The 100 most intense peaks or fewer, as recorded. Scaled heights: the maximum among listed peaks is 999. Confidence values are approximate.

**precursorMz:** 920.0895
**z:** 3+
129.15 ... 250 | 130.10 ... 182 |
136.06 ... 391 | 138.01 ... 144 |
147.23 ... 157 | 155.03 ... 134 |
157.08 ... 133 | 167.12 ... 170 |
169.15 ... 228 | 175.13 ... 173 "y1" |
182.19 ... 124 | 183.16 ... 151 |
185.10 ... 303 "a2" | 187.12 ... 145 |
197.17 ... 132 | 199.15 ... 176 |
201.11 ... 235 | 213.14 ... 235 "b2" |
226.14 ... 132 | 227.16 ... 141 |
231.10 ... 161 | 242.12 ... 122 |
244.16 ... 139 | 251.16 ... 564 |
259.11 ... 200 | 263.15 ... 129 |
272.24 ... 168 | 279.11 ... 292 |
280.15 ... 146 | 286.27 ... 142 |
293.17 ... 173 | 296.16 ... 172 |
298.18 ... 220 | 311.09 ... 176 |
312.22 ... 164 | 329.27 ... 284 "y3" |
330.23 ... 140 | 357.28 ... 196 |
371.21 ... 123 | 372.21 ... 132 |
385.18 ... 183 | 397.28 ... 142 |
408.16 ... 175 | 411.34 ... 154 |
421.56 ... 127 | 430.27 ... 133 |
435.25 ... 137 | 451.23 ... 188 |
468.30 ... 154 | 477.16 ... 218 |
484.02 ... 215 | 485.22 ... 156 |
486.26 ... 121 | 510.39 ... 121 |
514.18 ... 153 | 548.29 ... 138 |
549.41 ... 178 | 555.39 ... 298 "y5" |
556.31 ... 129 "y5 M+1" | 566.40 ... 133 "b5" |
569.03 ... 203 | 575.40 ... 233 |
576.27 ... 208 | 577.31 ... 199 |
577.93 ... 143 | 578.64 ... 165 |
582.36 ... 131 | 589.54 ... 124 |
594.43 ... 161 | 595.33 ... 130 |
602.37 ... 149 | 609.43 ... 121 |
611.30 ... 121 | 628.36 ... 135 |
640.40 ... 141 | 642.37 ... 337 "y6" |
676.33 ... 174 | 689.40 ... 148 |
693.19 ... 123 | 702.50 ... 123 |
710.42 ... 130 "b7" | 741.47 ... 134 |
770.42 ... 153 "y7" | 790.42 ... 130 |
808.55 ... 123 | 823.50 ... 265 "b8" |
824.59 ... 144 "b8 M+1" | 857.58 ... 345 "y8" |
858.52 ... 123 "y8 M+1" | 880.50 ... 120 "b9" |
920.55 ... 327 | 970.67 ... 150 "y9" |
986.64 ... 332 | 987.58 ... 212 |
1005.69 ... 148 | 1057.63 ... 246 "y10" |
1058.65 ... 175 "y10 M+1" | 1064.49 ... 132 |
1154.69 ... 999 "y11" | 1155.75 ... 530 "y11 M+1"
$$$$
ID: DPPQQSGLGDSLES[+79.9663]IPSLSQSPEPGR
How sure: 0.55
Runners-up: DPPQQSGLGDS[+79.9663]LESIPSLSQSPEPGR (confidence 0.40)
The site of the modification is ambiguous.
Protein: Reticulon-2 (Rtn2, O70622)
Protein positions: 98-123
Protein's organism: Mus musculus
Observed mass: 2757.247 Da

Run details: Sample: Mus musculus. The instrument was Orbitrap Fusion Lumos. Fragment masses are of low resolution, good to about 0.5 m/z.